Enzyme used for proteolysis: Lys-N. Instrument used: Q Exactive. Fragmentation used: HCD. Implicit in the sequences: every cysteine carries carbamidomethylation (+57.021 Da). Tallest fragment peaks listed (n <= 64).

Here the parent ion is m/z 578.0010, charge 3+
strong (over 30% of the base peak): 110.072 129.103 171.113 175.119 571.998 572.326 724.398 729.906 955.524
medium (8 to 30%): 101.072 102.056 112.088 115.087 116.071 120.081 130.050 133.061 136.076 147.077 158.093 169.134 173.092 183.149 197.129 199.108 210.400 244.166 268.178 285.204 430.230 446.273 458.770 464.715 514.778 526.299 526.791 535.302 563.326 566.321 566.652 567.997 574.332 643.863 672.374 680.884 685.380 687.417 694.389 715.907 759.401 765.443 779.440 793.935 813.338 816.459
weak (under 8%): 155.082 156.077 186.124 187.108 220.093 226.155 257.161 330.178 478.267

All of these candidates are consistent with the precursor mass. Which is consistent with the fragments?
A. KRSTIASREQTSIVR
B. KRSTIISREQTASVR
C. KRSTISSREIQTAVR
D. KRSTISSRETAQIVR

C

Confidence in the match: secure, 99%
Ions assigned:
m/z 101.07: Imm-Q
m/z 102.06: Imm-E
m/z 112.09: Imm-R-17
m/z 155.08: internal TA-18
m/z 158.09: y1-17
m/z 171.11: internal AV
m/z 173.09: internal TA
m/z 175.12: y1
m/z 257.16: y2-17
m/z 268.18: b2-17
m/z 285.20: b2
m/z 446.27: y4
m/z 458.77: b8^2
m/z 478.27: y8-17^2
m/z 514.78: b9-17^2
m/z 535.30: y14^3
m/z 572.00: p-18^3
m/z 572.33: p-17^3
m/z 574.33: y5
m/z 643.86: b11^2
m/z 672.37: y12-17^2
m/z 680.88: y12^2
m/z 685.38: b12-18^2
m/z 687.42: y6
m/z 694.39: b12^2
m/z 724.40: y13^2
m/z 729.91: b13^2
m/z 779.44: b14^2
m/z 793.94: y14-17^2
m/z 816.46: y7